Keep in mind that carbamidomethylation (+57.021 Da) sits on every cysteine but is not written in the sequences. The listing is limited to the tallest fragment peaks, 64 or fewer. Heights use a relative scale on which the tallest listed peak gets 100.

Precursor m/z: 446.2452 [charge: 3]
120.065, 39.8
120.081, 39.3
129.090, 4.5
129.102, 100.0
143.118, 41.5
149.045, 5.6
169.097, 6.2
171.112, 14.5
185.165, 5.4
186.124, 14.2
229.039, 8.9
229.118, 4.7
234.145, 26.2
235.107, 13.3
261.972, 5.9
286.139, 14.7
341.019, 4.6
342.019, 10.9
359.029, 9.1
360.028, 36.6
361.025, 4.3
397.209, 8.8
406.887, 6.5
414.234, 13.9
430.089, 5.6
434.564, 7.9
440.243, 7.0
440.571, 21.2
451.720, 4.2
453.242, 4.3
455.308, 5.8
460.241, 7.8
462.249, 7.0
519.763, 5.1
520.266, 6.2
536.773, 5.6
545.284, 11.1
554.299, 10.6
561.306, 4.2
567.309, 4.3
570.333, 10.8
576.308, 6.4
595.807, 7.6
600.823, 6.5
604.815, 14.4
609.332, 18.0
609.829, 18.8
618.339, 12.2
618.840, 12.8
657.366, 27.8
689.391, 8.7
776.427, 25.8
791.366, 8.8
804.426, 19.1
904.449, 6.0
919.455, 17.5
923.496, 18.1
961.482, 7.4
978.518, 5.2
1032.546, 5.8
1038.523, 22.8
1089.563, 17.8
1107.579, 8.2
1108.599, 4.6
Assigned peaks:
mz,ion
120.065,y1
689.391,y6
776.427,y7
923.496,y8
462.249,y8²⁺
1038.523,y9
519.763,y9²⁺
576.308,y10²⁺
604.815,y11²⁺
186.124,b2
414.234,b4
561.306,b5
919.455,b8
460.241,b8²⁺
1032.546,b9
1089.563,b10
545.284,b10²⁺
609.332,b11²⁺
453.242,y8-H2O²⁺
567.309,y10-H2O²⁺
595.807,y11-H2O²⁺
169.097,b2-NH3
397.209,b4-NH3
451.720,b8-NH3²⁺
536.773,b10-NH3²⁺
600.823,b11-NH3²⁺
440.243,parent-H2O³⁺
440.571,parent-NH3³⁺
143.118,internal-GL-CO
171.112,internal-GL
229.118,internal-LD
235.107,internal-FS
286.139,internal-GLD
455.308,internal-RIGK
120.081,imm(F)
520.266,y9²⁺ isotope
609.829,b11²⁺ isotope
Rank 1: KGLDFSDRIGKT 0.99
Modifications: none
Theoretical neutral mass: 1335.7147 Da
Mass error: -0.7 ppm
Matched intensity: 57%
Cleavages seen: 10 of 11
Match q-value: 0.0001
Source protein: Dynactin subunit 2 (DCTN2, Q13561)
Location: 65-76
Species: Homo sapiens
Neutral mass: 1335.714 Da
Residues the ladder does not order: D7-R8

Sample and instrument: Taxon: Homo sapiens. Enzyme: Lys-N. MS/MS on Orbitrap Eclipse, fragmentation by HCD.